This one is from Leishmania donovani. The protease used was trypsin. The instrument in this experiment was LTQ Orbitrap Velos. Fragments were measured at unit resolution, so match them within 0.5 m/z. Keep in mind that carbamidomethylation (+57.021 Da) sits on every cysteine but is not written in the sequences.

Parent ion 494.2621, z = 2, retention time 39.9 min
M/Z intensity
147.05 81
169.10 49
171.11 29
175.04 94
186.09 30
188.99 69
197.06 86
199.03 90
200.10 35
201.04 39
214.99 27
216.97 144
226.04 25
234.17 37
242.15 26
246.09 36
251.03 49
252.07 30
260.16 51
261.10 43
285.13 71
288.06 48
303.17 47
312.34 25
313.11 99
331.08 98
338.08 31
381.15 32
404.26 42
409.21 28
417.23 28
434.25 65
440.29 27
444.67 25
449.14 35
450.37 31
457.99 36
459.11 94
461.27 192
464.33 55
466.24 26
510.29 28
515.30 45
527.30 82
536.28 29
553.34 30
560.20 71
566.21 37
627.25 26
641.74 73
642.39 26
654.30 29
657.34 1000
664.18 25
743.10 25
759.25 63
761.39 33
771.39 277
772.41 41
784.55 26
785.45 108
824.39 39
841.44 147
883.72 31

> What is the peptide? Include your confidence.
1) DTNPVGSAVK (prob. 0.99)

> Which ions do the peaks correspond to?
147.05 [y1], 188.99 [a2], 199.03 [b2-H2O], 216.97 [b2], 246.09 [y2], 303.17 [a3], 313.11 [b3-H2O], 331.08 [b3], 404.26 [y4], 461.27 [y5], 527.30 [b5], 560.20 [y6], 566.21 [b6-H2O], 654.30 [b7-NH3], 657.34 [y7], 771.39 [y8], 772.41 [y8 isotope], 824.39 [b9-NH3], 841.44 [b9]

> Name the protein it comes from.
Degradation arginine-rich protein for mis-folding, putative (LdCL_350017000, A0A3S7X8Z2), residues 64 to 73 (shared; other genes: 3).

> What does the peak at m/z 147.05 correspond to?
The peak at m/z 147.05 is y1: the last residue (K), charge 1+.